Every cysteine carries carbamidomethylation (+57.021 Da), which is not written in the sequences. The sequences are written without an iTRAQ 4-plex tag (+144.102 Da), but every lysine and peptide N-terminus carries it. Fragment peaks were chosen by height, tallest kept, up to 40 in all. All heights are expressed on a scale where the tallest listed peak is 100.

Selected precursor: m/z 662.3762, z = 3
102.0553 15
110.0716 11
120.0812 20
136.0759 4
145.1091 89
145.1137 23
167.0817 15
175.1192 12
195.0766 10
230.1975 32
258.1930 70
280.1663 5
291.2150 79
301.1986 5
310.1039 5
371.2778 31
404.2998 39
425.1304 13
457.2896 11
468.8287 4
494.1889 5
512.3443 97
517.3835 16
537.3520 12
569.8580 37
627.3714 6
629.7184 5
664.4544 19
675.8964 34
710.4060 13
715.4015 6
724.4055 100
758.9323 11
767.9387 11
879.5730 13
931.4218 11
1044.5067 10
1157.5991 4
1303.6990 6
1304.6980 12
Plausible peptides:
1) IIPS[Phospho]PDDSKFLLK	99%
Mods: phosphorylation on S4
Formula: C81[13C]9H150N18[15N]3O26P
Monoisotopic mass: 1984.1012 Da
Intensity explained: 67%
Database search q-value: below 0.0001
Residues whose order the peaks leave open: P3-S4
Ion assignments: y6++ (512.3443), cleaved tag (145.1091), y1 (291.2150), b1 (258.1930), y2 (404.2998), y7++ (569.8580), y9++ (675.8964), a1 (230.1975), b2 (371.2778), immonium F (120.0812), y4 (664.4544), y3 (517.3835), y10-H3PO4++ (710.4060), b4-H3PO4 (537.3520), y11-H3PO4++ (758.9323), y8++ (627.3714), precursor-H3PO4+++ (629.7184), y5++ (468.8287)

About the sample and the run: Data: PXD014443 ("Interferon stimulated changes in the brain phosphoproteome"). The sample derives from Mus musculus. The protease used was trypsin. Spectra from Q Exactive.